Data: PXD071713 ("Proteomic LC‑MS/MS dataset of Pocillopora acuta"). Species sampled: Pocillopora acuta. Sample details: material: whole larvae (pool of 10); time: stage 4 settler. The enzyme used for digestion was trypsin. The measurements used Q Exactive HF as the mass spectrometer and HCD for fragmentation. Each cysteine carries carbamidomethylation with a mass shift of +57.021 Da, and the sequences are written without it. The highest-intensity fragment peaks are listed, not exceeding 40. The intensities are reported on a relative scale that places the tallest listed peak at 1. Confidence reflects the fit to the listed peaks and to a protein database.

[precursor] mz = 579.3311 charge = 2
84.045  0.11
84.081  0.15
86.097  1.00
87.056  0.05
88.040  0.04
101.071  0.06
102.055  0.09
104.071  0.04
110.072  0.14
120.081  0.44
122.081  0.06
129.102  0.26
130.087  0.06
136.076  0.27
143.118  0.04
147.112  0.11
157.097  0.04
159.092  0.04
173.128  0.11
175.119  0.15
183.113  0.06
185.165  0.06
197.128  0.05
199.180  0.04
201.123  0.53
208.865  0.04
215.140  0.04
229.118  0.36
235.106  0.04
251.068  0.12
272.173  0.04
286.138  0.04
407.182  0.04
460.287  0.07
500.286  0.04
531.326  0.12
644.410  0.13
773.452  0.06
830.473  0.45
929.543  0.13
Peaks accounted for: 175.119 [y1], 460.287 [y4], 531.326 [y5], 644.410 [y6], 773.452 [y7], 830.473 [y8], 929.543 [y9], 229.118 [b2], 88.040 [a1], 201.123 [a2], 129.102 [internal-VG-28], 157.097 [internal-VG], 286.138 [internal-VGE], 84.045 [immonium E-18], 86.097 [immonium L/I], 102.055 [immonium E]
Shortlist:
  DLVGELATAIR	confident
Modified residues: none
Formula: C50H88N14O17
Calculated monoisotopic mass: 1156.6452 Da
Intensity explained: 62%
Bond coverage: 7 of 10
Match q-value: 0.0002
Order not fixed by the main ion series: D1-L2, T8-I10